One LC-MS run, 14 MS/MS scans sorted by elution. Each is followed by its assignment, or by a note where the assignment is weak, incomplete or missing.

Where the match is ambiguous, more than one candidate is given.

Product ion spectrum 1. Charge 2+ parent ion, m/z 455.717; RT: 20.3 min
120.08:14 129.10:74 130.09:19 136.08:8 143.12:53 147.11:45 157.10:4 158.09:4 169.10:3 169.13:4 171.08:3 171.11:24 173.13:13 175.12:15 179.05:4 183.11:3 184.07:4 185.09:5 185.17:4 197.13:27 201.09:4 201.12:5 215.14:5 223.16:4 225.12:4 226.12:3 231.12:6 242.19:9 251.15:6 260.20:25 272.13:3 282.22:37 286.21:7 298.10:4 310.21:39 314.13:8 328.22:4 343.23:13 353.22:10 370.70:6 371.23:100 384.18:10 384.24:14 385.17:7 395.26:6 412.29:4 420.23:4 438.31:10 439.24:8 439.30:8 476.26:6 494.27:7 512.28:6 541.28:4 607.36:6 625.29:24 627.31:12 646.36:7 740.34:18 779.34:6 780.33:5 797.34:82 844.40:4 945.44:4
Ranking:
#1 IGN[Deamidated]GETYR | 0.95
Cleavages seen: 4 of 7 | Protein: Plasminogen (plg, A0A8C4EPU0) | Protein positions: 495-502 | Precursor neutral mass: 909.419 Da
Identified fragments: 136.08 [imm. Y] | 143.12 [a_2] | 158.09 [y_1-17] | 171.11 [b_2] | 175.12 [y_1] | 625.29 [y_5] | 779.34 [y_7-18] | 797.34 [y_7]

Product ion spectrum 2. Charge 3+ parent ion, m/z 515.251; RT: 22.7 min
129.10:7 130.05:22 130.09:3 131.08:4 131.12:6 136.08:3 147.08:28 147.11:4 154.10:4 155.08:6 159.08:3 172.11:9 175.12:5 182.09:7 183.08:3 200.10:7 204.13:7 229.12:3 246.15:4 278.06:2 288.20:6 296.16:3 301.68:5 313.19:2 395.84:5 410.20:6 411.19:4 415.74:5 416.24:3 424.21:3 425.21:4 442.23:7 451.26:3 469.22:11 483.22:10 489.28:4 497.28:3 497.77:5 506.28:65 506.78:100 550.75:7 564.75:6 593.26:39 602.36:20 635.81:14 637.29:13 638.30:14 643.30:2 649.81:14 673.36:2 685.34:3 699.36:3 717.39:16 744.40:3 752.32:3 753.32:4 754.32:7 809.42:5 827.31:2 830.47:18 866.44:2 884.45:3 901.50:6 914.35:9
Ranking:
#1 GREYHQGHYGLVQ | 0.99
Cleavages seen: 6 of 12 | Protein: Alpha-2-macroglobulin (LOC127362163, A0A8P4KEH9) | Protein positions: 701-713 | Precursor neutral mass: 1542.731 Da
Identified fragments: 130.05 [y_1-17] | 136.08 [imm. Y] | 147.08 [y_1] | 229.12 [y_2-17] | 246.15 [y_2] | 483.22 [b_8^2] | 564.75 [b_9^2] | 593.26 [b_10^2] | 643.30 [b_5] | 649.81 [b_11^2] | 754.32 [b_6-17]

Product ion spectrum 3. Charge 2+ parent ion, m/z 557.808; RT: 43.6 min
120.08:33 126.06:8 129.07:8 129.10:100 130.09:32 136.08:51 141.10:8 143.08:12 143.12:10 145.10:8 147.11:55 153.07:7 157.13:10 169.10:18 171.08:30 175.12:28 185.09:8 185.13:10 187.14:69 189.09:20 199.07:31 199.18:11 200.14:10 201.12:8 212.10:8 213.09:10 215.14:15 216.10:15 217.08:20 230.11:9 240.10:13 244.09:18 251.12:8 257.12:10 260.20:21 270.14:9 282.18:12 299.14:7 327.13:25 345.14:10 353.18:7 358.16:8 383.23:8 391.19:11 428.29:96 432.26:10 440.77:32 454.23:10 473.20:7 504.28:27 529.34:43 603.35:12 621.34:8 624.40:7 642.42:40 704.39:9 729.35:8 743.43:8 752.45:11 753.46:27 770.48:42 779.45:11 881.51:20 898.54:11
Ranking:
#1 N[Deamidated]TQQLTPAIK | 0.98
Cleavages seen: 7 of 9 | Precursor neutral mass: 1113.601 Da
Identified fragments: 129.10 [y_1-18] | 130.09 [y_1-17] | 141.10 [int(PA-28)] | 147.11 [y_1] | 157.13 [int(AI-28)] | 169.10 [int(PA)] | 185.13 [int(AI)] | 187.14 [int(LT-28)] | 189.09 [a_2] | 199.07 [b_2-18] | 212.10 [int(TQ-18)] | 215.14 [int(LT)] | 217.08 [b_2] | 230.11 [int(TQ)] | 257.12 [int(QQ)] | 260.20 [y_2] | 270.14 [int(TPA)] | 282.18 [int(PAI)] | 327.13 [b_3-18] | 345.14 [b_3] | 428.29 [y_4] | 440.77 [y_8-18^2] | 473.20 [b_4] | 529.34 [y_5] | 624.40 [y_6-18] | 642.42 [y_6] | 753.46 [y_7-17] | 770.48 [y_7] | 881.51 [y_8-17] | 898.54 [y_8]

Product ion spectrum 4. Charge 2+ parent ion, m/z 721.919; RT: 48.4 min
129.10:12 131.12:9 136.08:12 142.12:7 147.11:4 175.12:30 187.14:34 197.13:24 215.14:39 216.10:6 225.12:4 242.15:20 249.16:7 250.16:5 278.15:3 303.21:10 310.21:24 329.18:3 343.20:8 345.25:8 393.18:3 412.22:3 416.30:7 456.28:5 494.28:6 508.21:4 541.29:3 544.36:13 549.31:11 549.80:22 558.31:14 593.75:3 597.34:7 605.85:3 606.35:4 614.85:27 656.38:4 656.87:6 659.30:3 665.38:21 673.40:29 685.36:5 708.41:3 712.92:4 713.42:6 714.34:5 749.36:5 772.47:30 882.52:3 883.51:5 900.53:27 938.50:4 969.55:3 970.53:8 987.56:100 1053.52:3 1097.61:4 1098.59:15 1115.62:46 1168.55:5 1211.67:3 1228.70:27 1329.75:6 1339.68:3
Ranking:
#1 ITLQSQVEQLKR | 0.99
Cleavages seen: 11 of 11 | Protein: B30.2/SPRY domain-containing protein (si:ch211-14a17.10, A0A8P4GA14) | Protein positions: 589-600 | Precursor neutral mass: 1441.823 Da
Identified fragments: 175.12 [y_1] | 187.14 [a_2] | 197.13 [b_2-18] | 215.14 [b_2] | 216.10 [int(QS)] | 242.15 [int(LQ)] | 303.21 [y_2] | 310.21 [b_3-18] | 329.18 [int(LQS)] | 343.20 [int(TLQ)] | 416.30 [y_3] | 456.28 [b_4] | 494.28 [y_8^2] | 544.36 [y_4] | 549.31 [y_9-18^2] | 549.80 [y_9-17^2] | 558.31 [y_9^2] | 605.85 [y_10-18^2] | 606.35 [y_10-18^2 M+1] | 614.85 [y_10^2] | 656.38 [y_5-17] | 656.87 [y_11-17^2] | 665.38 [y_11^2] | 673.40 [y_5] | 712.92 [precursor-18^2] | 713.42 [precursor-18^2 M+1] | 772.47 [y_6] | 882.52 [y_7-18] | 883.51 [y_7-17] | 900.53 [y_7] | 969.55 [y_8-18] | 970.53 [y_8-17] | 987.56 [y_8] | 1097.61 [y_9-18] | 1098.59 [y_9-17] | 1115.62 [y_9] | 1211.67 [y_10-17] | 1228.70 [y_10] | 1329.75 [y_11]

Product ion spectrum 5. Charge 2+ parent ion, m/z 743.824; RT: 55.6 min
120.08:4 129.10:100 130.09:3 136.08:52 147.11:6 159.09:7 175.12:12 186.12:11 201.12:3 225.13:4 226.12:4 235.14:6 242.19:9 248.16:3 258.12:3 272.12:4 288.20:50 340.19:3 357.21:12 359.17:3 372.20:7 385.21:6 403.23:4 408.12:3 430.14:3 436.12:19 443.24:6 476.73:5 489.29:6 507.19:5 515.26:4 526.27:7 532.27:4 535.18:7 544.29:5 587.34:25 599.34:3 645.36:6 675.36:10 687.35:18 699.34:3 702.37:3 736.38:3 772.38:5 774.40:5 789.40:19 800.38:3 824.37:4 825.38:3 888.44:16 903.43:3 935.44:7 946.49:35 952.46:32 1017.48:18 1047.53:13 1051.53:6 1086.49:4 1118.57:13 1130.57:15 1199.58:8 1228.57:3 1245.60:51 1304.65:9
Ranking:
#1 C[Pyro-carbamidomethyl]EYVYNGEWRK | 0.70
#2 another sequence or form | 0.30
Precursor neutral mass: 1485.633 Da
Identified fragments: 129.10 [y_1-18] | 130.09 [y_1-17] | 136.08 [imm. Y] | 147.11 [y_1] | 159.09 [imm. W] | 408.12 [a_3] | 436.12 [b_3] | 476.73 [y_7^2] | 489.29 [y_3] | 507.19 [a_4] | 526.27 [y_8^2] | 535.18 [b_4] | 675.36 [y_5] | 772.38 [y_6-17] | 789.40 [y_6] | 935.44 [y_7-17] | 952.46 [y_7] | 1051.53 [y_8]

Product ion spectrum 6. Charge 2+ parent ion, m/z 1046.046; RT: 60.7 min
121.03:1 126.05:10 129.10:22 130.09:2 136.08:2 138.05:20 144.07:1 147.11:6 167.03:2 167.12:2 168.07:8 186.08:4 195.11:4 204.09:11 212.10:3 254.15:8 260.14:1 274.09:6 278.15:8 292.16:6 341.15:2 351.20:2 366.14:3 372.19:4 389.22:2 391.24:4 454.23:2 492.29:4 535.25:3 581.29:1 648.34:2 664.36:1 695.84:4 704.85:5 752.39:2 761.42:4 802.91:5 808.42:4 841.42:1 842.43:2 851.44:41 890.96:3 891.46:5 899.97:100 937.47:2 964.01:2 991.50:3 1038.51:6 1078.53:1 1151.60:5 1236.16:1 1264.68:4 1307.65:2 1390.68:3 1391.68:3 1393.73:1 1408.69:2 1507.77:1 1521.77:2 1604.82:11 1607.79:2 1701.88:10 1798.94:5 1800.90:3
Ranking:
#1 YKPPPNELLTESTQTLMK selected as M+1 | 0.99
Cleavages seen: 15 of 17 | Precursor neutral mass: 2090.077 Da (M+1 peak)
Identified fragments: 129.10 [y_1-18] | 130.09 [y_1-17] | 136.08 [imm. Y] | 147.11 [y_1] | 167.12 [int(PP-28)] | 195.11 [int(PP)] | 212.10 [int(PN)] | 260.14 [y_2-18] | 278.15 [y_2] | 292.16 [b_2] | 341.15 [int(PNE)] | 372.19 [b_3-17] | 389.22 [b_3] | 391.24 [y_3] | 454.23 [int(PNEL)] | 492.29 [y_4] | 535.25 [int(PPPNE)] | 648.34 [int(PPPNEL)] | 664.36 [int(PPNELL)] | 802.91 [y_14^2] | 808.42 [y_7] | 841.42 [b_15-18^2] | 842.43 [y_15-18^2] | 851.44 [y_15^2] | 890.96 [y_16-18^2] | 891.46 [y_16-17^2] | 899.97 [y_16^2] | 937.47 [y_8] | 964.01 [y_17^2] | 1038.51 [y_9] | 1151.60 [y_10] | 1264.68 [y_11] | 1393.73 [y_12] | 1507.77 [y_13] | 1604.82 [y_14] | 1701.88 [y_15] | 1798.94 [y_16]

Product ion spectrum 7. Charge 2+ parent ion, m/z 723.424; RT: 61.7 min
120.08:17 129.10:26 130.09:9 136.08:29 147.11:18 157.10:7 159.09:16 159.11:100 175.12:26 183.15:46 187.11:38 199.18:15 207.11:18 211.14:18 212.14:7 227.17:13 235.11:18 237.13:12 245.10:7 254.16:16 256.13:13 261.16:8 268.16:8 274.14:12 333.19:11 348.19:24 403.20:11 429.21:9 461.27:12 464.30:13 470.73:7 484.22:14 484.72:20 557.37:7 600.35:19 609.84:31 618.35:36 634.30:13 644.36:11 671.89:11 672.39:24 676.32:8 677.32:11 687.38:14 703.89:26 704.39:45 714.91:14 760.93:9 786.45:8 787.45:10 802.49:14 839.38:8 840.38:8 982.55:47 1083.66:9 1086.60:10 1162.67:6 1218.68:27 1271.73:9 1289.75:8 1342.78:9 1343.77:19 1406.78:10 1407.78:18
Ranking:
#1 PIPRPLQPLAMGR | 0.70
#2 another sequence or form | 0.30
Precursor neutral mass: 1444.833 Da
Identified fragments: 175.12 [y_1] | 183.15 [a_2] | 211.14 [b_2] | 464.30 [b_4] | 609.84 [y_11-17^2] | 618.35 [y_11^2] | 644.36 [y_6] | 714.91 [precursor-17^2] | 802.49 [b_7] | 982.55 [y_9] | 1083.66 [b_10] | 1218.68 [y_11-17] | 1271.73 [b_12]

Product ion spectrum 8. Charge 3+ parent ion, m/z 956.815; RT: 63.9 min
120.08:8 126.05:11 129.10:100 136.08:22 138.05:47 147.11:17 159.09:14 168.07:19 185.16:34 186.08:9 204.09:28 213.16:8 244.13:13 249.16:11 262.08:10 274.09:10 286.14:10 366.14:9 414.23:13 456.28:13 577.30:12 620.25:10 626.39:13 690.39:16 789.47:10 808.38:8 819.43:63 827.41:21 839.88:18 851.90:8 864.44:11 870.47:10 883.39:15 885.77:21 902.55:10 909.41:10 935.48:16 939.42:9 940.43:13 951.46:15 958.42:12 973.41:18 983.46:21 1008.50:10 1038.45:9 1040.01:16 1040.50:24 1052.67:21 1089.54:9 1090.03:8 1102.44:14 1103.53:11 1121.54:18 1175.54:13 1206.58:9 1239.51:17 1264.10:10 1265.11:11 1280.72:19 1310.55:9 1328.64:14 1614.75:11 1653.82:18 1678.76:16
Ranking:
#1 VIKDGLYLSLSPVTAAHEGEYAC[Carbamidomethyl]M[Oxidation]VK selected as M+1 | 0.98
Cleavages seen: 13 of 25 | Protein: Serpin peptidase inhibitor, clade G (C1 inhibitor), member 1 (serping1, A0A8C4IUI1) | Protein positions: 66-91 | Precursor neutral mass: 2867.423 Da (M+1 peak)
Identified fragments: 129.10 [y_1-18] | 136.08 [imm. Y] | 147.11 [y_1] | 185.16 [a_2] | 213.16 [b_2] | 244.13 [int(TAA)] | 286.14 [int(DGL)] | 414.23 [int(IKDG)] | 456.28 [b_4] | 620.25 [y_10^2] | 626.39 [b_6] | 839.88 [y_15^2] | 883.39 [y_16^2] | 885.77 [y_24^3] | 902.55 [b_8] | 909.41 [y_8-64] | 951.46 [y_18-64^2] | 973.41 [y_8] | 983.46 [y_18^2] | 1038.45 [y_9-64] | 1040.01 [y_19^2] | 1102.44 [y_9] | 1121.54 [y_20^2] | 1206.58 [y_22^2] | 1239.51 [y_10] | 1264.10 [y_23^2] | 1310.55 [y_11] | 1614.75 [y_15-64] | 1678.76 [y_15]

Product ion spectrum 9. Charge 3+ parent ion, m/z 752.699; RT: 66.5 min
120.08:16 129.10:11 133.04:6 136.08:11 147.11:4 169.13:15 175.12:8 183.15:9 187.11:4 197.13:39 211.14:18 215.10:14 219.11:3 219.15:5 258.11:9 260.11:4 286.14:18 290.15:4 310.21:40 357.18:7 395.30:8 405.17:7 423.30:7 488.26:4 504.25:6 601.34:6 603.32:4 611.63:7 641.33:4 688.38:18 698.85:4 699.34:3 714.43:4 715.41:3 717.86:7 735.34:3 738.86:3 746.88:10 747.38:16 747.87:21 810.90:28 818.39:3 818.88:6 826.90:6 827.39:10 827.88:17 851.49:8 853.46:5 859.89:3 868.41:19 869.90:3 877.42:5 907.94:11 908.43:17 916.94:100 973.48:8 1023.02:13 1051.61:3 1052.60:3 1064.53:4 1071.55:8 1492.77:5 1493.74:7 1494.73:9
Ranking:
#1 VDAAFVC[Carbamidomethyl]PDDN[Deamidated]TVHIIQGQR | 0.80
#2 VDAAFVC[Carbamidomethyl]PDDNTVHIIQGQR selected as M+1 | 0.15
Precursor neutral mass: 2255.075 Da
Identified fragments for the leading candidate: 120.08 [imm. F] | 133.04 [imm. C(cam)] | 175.12 [y_1] | 187.11 [a_2] | 215.10 [b_2] | 258.11 [int(DAA)] | 286.14 [b_3] | 290.15 [int(AAF)] | 357.18 [b_4] | 488.26 [y_4] | 504.25 [b_5] | 601.34 [y_5] | 603.32 [b_6] | 641.33 [y_11^2] | 698.85 [y_12^2] | 714.43 [y_6] | 738.86 [y_13-17^2] | 747.38 [y_13^2] | 818.39 [y_14-18^2] | 818.88 [y_14-17^2] | 827.39 [y_14^2] | 851.49 [y_7] | 868.41 [y_15-17^2] | 1051.61 [y_9] | 1493.74 [y_13]

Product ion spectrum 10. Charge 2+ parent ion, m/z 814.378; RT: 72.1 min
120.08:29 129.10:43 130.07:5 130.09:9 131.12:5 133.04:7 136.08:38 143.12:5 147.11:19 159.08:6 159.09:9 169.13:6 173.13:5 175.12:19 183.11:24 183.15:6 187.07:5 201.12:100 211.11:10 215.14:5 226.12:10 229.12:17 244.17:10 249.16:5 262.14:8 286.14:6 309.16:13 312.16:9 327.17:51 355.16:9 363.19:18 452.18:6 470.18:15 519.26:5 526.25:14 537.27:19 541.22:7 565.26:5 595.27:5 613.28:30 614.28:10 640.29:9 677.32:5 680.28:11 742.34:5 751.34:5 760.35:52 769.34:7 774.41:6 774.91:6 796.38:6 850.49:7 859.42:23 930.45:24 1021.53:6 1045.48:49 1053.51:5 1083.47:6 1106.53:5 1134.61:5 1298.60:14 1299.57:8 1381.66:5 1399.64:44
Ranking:
#1 EVTN[Ammonia-loss]GVDAVFSYTDK | 0.70
#2 another sequence or form | 0.30
Precursor neutral mass: 1626.741 Da
Identified fragments: 120.08 [imm. F] | 129.10 [y_1-18] | 130.09 [y_1-17] | 136.08 [imm. Y] | 147.11 [y_1] | 159.08 [int(DA-28)] | 187.07 [int(DA)] | 201.12 [a_2] | 211.11 [b_2-18] | 229.12 [b_2] | 262.14 [y_2] | 286.14 [int(VDA)] | 312.16 [b_3-18] | 355.16 [int(VTN[Ammonia-loss]G)] | 363.19 [y_3] | 526.25 [y_4] | 565.26 [b_6-18] | 595.27 [y_5-18] | 613.28 [y_5] | 680.28 [b_7-18] | 742.34 [y_6-18] | 760.35 [y_6] | 769.34 [b_8] | 859.42 [y_7] | 930.45 [y_8] | 1045.48 [y_9] | 1298.60 [y_12] | 1399.64 [y_13]

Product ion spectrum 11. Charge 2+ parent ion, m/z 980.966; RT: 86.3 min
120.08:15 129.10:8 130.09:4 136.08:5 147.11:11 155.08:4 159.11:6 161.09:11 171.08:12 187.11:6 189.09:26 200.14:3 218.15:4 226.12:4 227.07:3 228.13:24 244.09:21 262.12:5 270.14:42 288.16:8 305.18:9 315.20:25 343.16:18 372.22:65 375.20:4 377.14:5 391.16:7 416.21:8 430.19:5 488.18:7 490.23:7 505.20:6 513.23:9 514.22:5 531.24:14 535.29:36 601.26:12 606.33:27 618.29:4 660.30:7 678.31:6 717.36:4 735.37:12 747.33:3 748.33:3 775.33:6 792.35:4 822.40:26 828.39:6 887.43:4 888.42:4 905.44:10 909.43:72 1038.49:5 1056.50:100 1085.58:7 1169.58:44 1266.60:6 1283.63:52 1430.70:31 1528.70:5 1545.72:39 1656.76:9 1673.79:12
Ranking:
#1 TSVQDFNLFSSEAYGPAK | 0.99
Cleavages seen: 16 of 17 | Precursor neutral mass: 1959.917 Da
Identified fragments: 120.08 [imm. F] | 129.10 [y_1-18] | 130.09 [y_1-17] | 136.08 [imm. Y] | 147.11 [y_1] | 155.08 [int(GP)] | 159.11 [int(SV-28)] | 161.09 [a_2] | 171.08 [b_2-18] | 187.11 [int(SV)] | 189.09 [b_2] | 200.14 [y_2-18] | 218.15 [y_2] | 226.12 [int(GPA)] | 228.13 [int(VQ)] | 244.09 [int(QD)] | 262.12 [int(FN)] | 270.14 [b_3-18] | 288.16 [b_3] | 315.20 [y_3] | 343.16 [int(VQD)] | 372.22 [y_4] | 375.20 [int(FNL)] | 377.14 [int(DFN)] | 391.16 [int(QDF)] | 416.21 [b_4] | 430.19 [int(SVQD)] | 490.23 [int(VQDF)] | 513.23 [b_5-18] | 531.24 [b_5] | 535.29 [y_5] | 606.33 [y_6] | 660.30 [b_6-18] | 678.31 [b_6] | 717.36 [y_7-18] | 735.37 [y_7] | 775.33 [b_7-17] | 792.35 [b_7] | 822.40 [y_8] | 828.39 [y_15-18^2] | 887.43 [b_8-18] | 888.42 [b_8-17] | 905.44 [b_8] | 909.43 [y_9] | 1038.49 [y_10-18] | 1056.50 [y_10] | 1169.58 [y_11] | 1266.60 [y_12-17] | 1283.63 [y_12] | 1430.70 [y_13] | 1528.70 [y_14-17] | 1545.72 [y_14] | 1656.76 [y_15-17] | 1673.79 [y_15]

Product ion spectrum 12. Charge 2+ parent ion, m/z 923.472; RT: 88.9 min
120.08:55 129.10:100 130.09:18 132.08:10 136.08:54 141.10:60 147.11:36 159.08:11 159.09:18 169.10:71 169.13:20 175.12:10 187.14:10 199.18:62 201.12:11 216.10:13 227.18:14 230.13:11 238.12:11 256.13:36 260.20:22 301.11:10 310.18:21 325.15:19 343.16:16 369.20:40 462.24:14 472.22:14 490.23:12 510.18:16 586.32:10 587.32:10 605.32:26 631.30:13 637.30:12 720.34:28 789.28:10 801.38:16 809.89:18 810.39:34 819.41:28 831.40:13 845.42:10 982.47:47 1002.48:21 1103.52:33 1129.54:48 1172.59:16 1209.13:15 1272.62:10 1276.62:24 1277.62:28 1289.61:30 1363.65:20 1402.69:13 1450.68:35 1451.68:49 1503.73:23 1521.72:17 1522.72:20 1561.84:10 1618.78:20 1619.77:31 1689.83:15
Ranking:
#1 LIPASSFFYVDSEELK selected as M+1 | 0.99
Cleavages seen: 12 of 15 | Protein: Complement component c3-1 (C3, F8R8R0) | Protein positions: 243-258 | Precursor neutral mass: 1844.929 Da (M+1 peak)
Identified fragments: 120.08 [imm. F] | 129.10 [y_1-18] | 130.09 [y_1-17] | 136.08 [imm. Y] | 147.11 [y_1] | 199.18 [a_2] | 227.18 [b_2] | 238.12 [int(PAS-18)] | 256.13 [int(PAS)] | 260.20 [y_2] | 343.16 [int(PASS)] | 490.23 [int(PASSF)] | 605.32 [y_5] | 637.30 [int(PASSFF)] | 720.34 [y_6] | 801.38 [y_14-17^2] | 809.89 [y_14^2] | 810.39 [y_14^2 M+1] | 819.41 [y_7] | 982.47 [y_8] | 1129.54 [y_9] | 1276.62 [y_10] | 1277.62 [y_10 M+1] | 1363.65 [y_11] | 1450.68 [y_12] | 1451.68 [y_12 M+1] | 1521.72 [y_13] | 1522.72 [y_13 M+1] | 1618.78 [y_14] | 1619.77 [y_14 M+1]

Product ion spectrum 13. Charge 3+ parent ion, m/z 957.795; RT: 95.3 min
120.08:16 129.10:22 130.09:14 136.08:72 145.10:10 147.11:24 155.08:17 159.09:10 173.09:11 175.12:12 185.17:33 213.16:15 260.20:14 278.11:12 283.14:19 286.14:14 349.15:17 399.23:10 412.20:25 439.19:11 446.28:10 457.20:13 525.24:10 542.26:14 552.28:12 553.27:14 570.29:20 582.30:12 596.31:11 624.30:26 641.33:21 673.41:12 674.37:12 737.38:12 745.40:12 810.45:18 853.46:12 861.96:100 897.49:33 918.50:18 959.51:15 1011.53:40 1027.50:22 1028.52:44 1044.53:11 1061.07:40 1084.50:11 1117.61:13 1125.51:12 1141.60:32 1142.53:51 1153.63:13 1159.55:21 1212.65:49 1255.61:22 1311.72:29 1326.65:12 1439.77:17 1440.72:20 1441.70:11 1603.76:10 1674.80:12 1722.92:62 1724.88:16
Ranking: not identified
Precursor neutral mass: 2870.363 Da

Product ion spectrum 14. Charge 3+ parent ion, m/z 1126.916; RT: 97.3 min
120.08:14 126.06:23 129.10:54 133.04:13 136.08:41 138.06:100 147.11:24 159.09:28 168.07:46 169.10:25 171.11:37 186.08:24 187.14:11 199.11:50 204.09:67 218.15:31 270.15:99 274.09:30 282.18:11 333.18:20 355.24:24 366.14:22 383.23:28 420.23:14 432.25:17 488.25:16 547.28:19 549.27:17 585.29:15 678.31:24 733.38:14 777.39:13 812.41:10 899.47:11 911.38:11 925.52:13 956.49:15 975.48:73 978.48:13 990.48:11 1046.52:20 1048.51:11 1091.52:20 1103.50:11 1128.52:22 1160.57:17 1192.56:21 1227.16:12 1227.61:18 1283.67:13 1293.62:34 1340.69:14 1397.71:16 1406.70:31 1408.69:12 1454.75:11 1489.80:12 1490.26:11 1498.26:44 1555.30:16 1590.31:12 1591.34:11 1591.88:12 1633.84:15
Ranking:
#1 TPAISDLNLYEQTGLKNILTTTEQSVDVDAK selected as M+1 | 0.99
Cleavages seen: 19 of 30 | Protein: Vitellogenin domain-containing protein (apobb.1, A0A8C4GX89) | Protein positions: 2966-2996 | Precursor neutral mass: 3377.726 Da (M+1 peak)
Identified fragments: 129.10 [y_1-18] | 136.08 [imm. Y] | 147.11 [y_1] | 169.10 [int(PA)] | 171.11 [a_2] | 199.11 [b_2] | 218.15 [y_2] | 270.15 [b_3] | 282.18 [int(PAI)] | 333.18 [y_3] | 355.24 [a_4] | 383.23 [b_4] | 432.25 [y_4] | 547.28 [y_5] | 585.29 [b_6] | 733.38 [y_7] | 812.41 [b_8] | 990.48 [y_9] | 1091.52 [y_10] | 1192.56 [y_11] | 1283.67 [y_23^2] | 1293.62 [y_12] | 1340.69 [y_24^2] | 1406.70 [y_13] | 1454.75 [y_26^2] | 1498.26 [y_27^2] | 1590.31 [y_29^2] | 1633.84 [y_15]

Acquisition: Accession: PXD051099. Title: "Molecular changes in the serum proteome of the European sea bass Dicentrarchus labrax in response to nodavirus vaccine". The biological source of the sample is Dicentrarchus labrax. Sample details: material: blood serum. The peptides result from digestion with trypsin. Mass spectrometer: Orbitrap Exploris 480.